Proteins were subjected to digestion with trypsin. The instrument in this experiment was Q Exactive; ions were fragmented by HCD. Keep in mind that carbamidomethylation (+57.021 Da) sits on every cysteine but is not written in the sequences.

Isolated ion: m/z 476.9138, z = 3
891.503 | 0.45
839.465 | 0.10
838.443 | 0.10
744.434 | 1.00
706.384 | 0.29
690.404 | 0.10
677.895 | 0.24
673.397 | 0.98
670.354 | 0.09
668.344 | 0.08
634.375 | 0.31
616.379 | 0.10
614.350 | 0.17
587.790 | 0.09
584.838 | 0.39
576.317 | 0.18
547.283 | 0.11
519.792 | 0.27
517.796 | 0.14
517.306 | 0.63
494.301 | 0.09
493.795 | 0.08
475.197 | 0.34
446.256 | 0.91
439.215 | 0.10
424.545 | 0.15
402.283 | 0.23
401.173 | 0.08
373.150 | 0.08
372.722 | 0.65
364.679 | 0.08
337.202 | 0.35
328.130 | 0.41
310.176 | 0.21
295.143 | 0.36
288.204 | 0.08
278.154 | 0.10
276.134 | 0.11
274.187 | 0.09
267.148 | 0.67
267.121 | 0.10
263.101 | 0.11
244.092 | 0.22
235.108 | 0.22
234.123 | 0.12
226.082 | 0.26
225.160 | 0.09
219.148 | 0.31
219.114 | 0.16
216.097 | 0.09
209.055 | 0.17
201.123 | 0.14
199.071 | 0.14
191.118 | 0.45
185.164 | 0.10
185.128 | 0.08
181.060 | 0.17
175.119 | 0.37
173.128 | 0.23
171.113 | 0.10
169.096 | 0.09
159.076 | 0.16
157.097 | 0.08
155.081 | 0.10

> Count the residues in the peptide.
Residues: 12.

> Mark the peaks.
744.434 y7+
673.397 y6+
446.256 y8++
267.148 internal FF-CO
372.722 y7++
517.306 y4+
891.503 y8+
191.118 internal FA-CO
175.119 y1+
295.143 internal FF
337.202 y6++
519.792 y9++
226.082 b2-H2O+
402.283 y3+
244.092 b2+
219.114 internal FA
276.134 internal FAG
616.379 y5+
274.187 y2+
216.097 a2+
157.097 internal GV
373.150 b3-H2O+

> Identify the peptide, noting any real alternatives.
ENFFFAGVDKVR (near certain, 99%)

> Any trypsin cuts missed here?
1 in total, after K10.